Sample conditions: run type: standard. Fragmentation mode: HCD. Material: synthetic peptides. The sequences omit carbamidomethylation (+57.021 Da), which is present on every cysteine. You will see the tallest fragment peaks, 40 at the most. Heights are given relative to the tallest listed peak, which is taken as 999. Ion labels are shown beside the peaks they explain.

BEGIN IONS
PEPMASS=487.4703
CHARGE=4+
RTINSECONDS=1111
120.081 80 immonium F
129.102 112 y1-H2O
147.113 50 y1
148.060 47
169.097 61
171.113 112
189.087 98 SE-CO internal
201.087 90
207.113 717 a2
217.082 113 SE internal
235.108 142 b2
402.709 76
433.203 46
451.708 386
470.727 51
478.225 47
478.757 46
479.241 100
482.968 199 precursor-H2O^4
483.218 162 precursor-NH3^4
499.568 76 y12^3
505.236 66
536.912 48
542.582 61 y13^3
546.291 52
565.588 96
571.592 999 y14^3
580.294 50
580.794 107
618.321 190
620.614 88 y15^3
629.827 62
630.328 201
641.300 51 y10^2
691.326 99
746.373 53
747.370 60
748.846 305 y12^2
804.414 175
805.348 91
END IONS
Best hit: SFSESQNKDEEFEKDK [0.90]
Formula: C82H123N21O34; Backbone bonds with an ion: 6 of 15; Residues the ladder does not order: S5-Q6, N7-D15